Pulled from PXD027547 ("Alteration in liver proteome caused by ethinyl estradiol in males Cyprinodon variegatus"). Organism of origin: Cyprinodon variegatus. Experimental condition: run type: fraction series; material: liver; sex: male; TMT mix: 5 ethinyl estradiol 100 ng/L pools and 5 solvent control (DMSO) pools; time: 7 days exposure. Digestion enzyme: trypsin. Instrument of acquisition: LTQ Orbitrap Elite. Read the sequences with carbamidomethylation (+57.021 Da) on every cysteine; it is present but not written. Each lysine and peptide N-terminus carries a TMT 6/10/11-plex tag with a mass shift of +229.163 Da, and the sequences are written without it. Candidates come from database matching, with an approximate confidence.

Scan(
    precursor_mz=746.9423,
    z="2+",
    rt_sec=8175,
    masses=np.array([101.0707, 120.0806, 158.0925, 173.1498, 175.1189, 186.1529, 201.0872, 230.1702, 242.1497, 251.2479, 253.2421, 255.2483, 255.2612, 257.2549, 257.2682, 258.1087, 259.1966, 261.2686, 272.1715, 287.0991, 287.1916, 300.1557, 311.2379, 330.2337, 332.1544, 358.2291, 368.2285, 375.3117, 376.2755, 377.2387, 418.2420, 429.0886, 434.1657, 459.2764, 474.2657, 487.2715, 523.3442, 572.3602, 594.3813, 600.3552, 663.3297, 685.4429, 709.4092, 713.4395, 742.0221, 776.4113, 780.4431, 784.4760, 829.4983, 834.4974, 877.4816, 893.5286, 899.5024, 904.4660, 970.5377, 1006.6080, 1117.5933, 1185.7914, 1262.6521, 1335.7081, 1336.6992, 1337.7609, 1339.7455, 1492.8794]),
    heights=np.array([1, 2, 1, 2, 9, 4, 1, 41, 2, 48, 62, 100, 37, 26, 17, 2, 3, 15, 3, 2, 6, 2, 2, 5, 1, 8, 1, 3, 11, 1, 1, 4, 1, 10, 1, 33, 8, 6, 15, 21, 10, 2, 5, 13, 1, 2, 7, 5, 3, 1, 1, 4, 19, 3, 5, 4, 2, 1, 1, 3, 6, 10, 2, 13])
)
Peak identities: tag ion at 230.17, b3 at 487.27, b4 at 600.36, b7 at 899.50, y3 at 594.38, parent at 1492.88, b5 at 713.44, y1 at 376.28, a3 at 459.28, b2 at 358.23, y2 at 523.34, y5 at 780.44, b1 at 287.19, a4 at 572.36, a2 at 330.23, y4 at 709.41, b8 at 970.54, b6 at 784.48, y6 at 893.53, y7 at 1006.61, a1 at 259.20, int(ADA) at 258.11, a5 at 685.44, immonium F at 120.08, int(LAD) at 300.16
Assignment: GAEILADAFK (very strong, 99%)
Modified residues: only the fixed ones | Molecular formula: C63[13C]8H115N13[15N]2O19 | Precursor mass error: -0.2 ppm | Bonds covered: 9 of 9 | Source protein: Dimethylarginine dimethylaminohydrolase 1 (A0A3Q2DQJ3) | Position in protein: 147-156 | Protein's organism: Cyprinodon variegatus